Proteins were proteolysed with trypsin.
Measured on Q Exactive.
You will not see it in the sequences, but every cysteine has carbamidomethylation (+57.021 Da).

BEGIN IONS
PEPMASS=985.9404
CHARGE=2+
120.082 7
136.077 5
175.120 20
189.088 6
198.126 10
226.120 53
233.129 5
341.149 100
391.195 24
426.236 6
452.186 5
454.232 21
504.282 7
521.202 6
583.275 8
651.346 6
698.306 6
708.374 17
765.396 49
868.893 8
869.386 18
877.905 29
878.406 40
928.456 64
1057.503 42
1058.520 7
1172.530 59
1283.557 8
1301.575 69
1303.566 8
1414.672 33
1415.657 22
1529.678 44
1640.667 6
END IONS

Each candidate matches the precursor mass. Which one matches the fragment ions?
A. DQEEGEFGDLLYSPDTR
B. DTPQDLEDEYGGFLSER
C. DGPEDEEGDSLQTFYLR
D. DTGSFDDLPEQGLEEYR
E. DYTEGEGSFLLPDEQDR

Option B: DTPQDLEDEYGGFLSER.

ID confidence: near certain, 99%
Peaks accounted for: imm F (120.082), imm Y (136.077), y1 (175.120), a2 (189.088), int. PQ-CO (198.126), int. PQ (226.120), int. PQD (341.149), y3 (391.195), int. PQDL (454.232), y4 (504.282), int. PQDLE (583.275), y5 (651.346), int. PQDLED (698.306), y6 (708.374), y7 (765.396), y15-H2O++ (868.893), y15-NH3++ (869.386), y15++ (877.905), y15++ iso1 (878.406), y8 (928.456), y9 (1057.503), y10 (1172.530), y11-H2O (1283.557), y11 (1301.575), y12 (1414.672), y13 (1529.678)